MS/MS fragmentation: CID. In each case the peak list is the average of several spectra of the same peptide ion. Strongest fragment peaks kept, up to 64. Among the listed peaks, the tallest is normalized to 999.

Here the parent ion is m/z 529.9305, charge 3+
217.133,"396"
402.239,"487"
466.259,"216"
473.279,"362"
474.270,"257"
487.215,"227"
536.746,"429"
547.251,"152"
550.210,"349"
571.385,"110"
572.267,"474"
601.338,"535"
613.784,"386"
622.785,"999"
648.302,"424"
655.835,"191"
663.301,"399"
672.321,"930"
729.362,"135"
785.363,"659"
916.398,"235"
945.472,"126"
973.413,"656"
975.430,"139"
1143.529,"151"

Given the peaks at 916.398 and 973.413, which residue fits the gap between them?
With a residue mass of 57.021, glycine (G) matches the gap of 57.015.

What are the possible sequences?
MLVTAVGMHTEWGR
Confidence: 0.99
Other possibilities: none found

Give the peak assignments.
547.251,y4
648.302,y5
785.363,y6
916.398,y7
973.413,y8
487.215,y8²⁺
536.746,y9²⁺
1143.529,y10
572.267,y10²⁺
622.785,y11²⁺
672.321,y12²⁺
613.784,y11-H2O²⁺
663.301,y12-H2O²⁺
217.133,a2

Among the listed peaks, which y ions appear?
y4, y5, y6, y7, y8, y9, y10, y11 and y12.

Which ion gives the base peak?
The signal at m/z 622.785 is annotated y11²⁺: the last 11 residues (TAVGMHTEWGR), charge 2+.

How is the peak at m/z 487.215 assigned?
m/z 487.215 is due to y8²⁺, that is, the last 8 residues (GMHTEWGR), charge 2+.